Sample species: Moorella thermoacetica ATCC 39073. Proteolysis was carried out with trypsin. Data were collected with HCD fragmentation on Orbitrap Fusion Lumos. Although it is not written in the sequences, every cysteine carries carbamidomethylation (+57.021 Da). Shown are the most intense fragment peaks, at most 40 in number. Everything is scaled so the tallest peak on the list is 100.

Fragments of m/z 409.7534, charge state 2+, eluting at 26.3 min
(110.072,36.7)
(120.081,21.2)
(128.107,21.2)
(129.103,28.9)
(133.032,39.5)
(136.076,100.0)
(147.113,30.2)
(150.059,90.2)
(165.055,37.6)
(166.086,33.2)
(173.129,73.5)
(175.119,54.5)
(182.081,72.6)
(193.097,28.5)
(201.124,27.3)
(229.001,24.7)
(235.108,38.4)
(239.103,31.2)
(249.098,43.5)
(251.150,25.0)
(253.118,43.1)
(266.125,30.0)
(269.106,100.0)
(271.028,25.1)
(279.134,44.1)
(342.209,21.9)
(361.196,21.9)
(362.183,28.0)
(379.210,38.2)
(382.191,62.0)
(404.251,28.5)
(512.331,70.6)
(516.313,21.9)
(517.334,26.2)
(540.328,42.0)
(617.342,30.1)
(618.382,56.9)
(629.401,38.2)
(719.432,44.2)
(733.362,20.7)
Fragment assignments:
129.103  y1-H2O
147.113  y1
173.129  a2
201.124  b2
404.251  y4
517.334  y5
618.382  y6
719.432  y7
Top hit: VTTLGSLK
Confidence: secure
Mass error: +1.6 ppm
Explained intensity: 19%
Bond coverage: 5 of 7
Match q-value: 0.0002
Source protein: Riboflavin synthase (Moth_0916, Q2RK06)
Protein's organism: Moorella thermoacetica
Order not shown by the fragments: G5-L7